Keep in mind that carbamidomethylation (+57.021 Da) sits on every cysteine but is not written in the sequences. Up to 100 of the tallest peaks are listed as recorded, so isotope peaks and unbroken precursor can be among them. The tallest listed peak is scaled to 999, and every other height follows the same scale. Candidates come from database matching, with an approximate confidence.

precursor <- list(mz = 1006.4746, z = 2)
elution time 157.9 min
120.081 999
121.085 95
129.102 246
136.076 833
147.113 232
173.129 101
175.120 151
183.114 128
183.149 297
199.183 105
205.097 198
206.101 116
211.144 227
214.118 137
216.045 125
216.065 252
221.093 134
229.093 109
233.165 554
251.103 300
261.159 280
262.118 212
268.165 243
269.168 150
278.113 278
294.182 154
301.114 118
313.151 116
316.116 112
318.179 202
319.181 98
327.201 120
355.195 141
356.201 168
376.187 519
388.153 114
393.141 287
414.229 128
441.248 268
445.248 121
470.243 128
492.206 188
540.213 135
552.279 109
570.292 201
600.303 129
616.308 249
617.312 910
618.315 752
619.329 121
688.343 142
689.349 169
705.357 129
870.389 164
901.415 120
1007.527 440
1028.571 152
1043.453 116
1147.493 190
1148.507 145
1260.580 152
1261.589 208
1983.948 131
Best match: LFDYNVLYNNGEEFFK [very strong, 99%]
Modified residues: none; Chemical formula: C96H130N20O28; Calculated monoisotopic mass: 2010.9363 Da; Mass error: -0.8 ppm; Bond coverage: 9 of 15; Species: Proteus mirabilis; Neutral mass: 2010.935 Da
Peak assignments:
  147.113 y1
  294.182 y2
  441.248 y3
  570.292 y4
  870.389 y7
  1147.493 y9
  1260.580 y10
  261.159 b2
  376.187 b3
  129.102 y1-H2O
  552.279 y4-H2O
  233.165 a2
  301.114 internal NGE
  327.201 internal NVL
  393.141 internal DYN
  492.206 internal DYNV
  120.081 immonium F
  136.076 immonium Y
  121.085 immonium F 13C
  1261.589 y10 13C

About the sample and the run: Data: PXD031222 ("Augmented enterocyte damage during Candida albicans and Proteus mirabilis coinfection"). Species listed for the study: Candida albicans and Proteus mirabilis HI4320. Sample conditions: strain: HI4320; medium: KBM cell culture medium; treatment: none (unconditioned medium); time: 5 h. Digest: trypsin. Measured on Q Exactive HF.